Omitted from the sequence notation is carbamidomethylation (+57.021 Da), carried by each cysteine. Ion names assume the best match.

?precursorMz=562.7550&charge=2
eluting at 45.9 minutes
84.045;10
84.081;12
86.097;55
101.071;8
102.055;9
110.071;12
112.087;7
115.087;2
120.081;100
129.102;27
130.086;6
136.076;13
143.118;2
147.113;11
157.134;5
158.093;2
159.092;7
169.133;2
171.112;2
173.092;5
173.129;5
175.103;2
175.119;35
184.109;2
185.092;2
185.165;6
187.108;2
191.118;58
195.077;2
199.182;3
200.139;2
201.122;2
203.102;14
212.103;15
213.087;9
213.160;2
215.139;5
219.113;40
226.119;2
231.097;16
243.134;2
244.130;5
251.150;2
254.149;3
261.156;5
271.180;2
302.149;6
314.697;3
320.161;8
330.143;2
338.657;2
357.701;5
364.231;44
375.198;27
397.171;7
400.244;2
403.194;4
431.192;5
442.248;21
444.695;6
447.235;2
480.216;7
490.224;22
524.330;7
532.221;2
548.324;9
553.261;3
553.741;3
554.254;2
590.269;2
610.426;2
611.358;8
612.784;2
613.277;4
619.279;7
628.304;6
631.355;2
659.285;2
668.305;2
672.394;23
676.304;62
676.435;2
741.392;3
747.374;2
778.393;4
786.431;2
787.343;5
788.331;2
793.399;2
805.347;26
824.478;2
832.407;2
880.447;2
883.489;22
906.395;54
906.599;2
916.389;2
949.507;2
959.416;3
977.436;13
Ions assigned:
84.045 Imm-E-H2O
102.055 Imm-E
112.087 Imm-R-NH3
120.081 Imm-F
158.093 y1-NH3
159.092 Imm-W
173.092 internal-AT
175.119 y1
191.118 a2
203.102 internal-TE-CO
213.087 internal-TE-H2O
219.113 b2
231.097 internal-TE
302.149 b3-H2O
320.161 b3
330.143 y5-NH3²⁺
338.657 y5²⁺
375.198 y3
431.192 b4-H2O
444.695 y7-H2O²⁺
480.216 y8-H2O²⁺
490.224 y4
676.304 y5
787.343 y6-H2O
805.347 y6
906.395 y7
959.416 y8-H2O
977.436 y8
Best hit: FATEWDAER
Probability: 0.99
Other candidates: none found
Modifications: none
Formula: C50H69N13O17
Mass error: +1.8 ppm
Cleavages seen: 7 of 8
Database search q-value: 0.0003
Residues the ladder does not order: A7-E8

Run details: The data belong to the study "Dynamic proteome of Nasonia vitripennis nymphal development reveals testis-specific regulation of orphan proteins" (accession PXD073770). The sample originates from Nasonia vitripennis. Protease used: trypsin. Mass spectrometer used: Q Exactive HF.